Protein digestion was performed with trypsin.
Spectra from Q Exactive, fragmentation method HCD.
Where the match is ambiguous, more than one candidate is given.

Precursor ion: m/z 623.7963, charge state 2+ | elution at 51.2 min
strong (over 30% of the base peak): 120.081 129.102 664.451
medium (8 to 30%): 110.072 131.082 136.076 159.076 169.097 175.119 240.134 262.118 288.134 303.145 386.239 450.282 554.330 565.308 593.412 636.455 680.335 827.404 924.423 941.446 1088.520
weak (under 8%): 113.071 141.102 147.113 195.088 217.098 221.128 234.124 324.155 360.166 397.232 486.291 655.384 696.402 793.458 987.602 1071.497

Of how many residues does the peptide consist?
Its length is 10 residues.

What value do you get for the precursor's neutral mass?
First m/z − 1.00728, then × 2: 1245.578 Da.

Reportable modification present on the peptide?
No reportable modification.

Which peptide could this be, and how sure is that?
GTFNFDDFKR
How sure: secure

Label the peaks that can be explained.
120.081 is Imm-F, 131.082 is a2, 159.076 is b2, 175.119 is y1, 234.124 is int(FN-CO), 262.118 is int(FN), 288.134 is b3-H2O, 450.282 is y3, 565.308 is y4, 680.335 is y5, 827.404 is y6, 924.423 is y7-NH3, 941.446 is y7, 1071.497 is y8-NH3, 1088.520 is y8